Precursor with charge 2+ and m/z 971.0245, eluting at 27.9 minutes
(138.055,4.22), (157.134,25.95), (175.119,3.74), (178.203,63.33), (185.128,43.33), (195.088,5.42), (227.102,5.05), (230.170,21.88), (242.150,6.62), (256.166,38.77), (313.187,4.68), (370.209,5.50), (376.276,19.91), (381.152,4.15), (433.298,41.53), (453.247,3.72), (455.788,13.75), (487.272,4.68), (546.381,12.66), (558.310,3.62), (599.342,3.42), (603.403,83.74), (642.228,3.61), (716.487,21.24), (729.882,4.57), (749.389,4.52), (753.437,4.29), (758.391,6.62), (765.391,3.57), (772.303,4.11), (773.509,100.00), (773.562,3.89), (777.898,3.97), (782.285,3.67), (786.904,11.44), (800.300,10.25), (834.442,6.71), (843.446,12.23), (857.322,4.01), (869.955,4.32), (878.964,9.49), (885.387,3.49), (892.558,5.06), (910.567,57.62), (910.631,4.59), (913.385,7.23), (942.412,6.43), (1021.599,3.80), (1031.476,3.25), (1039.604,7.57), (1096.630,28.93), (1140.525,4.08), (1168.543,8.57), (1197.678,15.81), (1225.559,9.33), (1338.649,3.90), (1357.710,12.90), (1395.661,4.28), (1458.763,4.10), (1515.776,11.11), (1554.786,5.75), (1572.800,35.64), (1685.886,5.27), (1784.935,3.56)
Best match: ALALGGTC(+57.02)TGEHGIGLGK(+229.16)
Estimated probability: 99%
Mods: carbamidomethylation on C8 and a TMT 6/10/11-plex tag on K18
Calculated monoisotopic mass: 1940.0352 Da
Matched intensity: 79%
Cleavages seen: 16 of 17
Protein's organism: Mus musculus
Observed mass: 1940.034 Da
Residues whose order the peaks leave open: A1-L2
Peak labels: 157.134 a2, 185.128 b2, 195.088 int HG, 230.170 tag ion, 242.150 int ALG, 256.166 b3, 376.276 y1, 381.152 int GEHG, 433.298 y2, 546.381 y3, 599.342 y10++, 603.403 y4, 716.487 y5, 729.882 y12++, 749.389 y13-H2O++, 758.391 y13++, 773.509 y6, 777.898 y14-H2O++, 786.904 y14++, 834.442 y15-H2O++, 843.446 y15++, 869.955 y16-H2O++, 878.964 y16++, 910.567 y7, 1021.599 y8-H2O, 1031.476 b11, 1039.604 y8, 1096.630 y9, 1168.543 b12, 1197.678 y10, 1225.559 b13, 1338.649 b14, 1357.710 y11, 1395.661 b15, 1458.763 y12, 1515.776 y13, 1554.786 y14-H2O, 1572.800 y14, 1685.886 y15

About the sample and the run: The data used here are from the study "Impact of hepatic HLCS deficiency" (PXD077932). The sample under study is from Mus musculus. The proteins had been digested by trypsin. The instrument in this experiment was Orbitrap Fusion Lumos; ions were fragmented by HCD.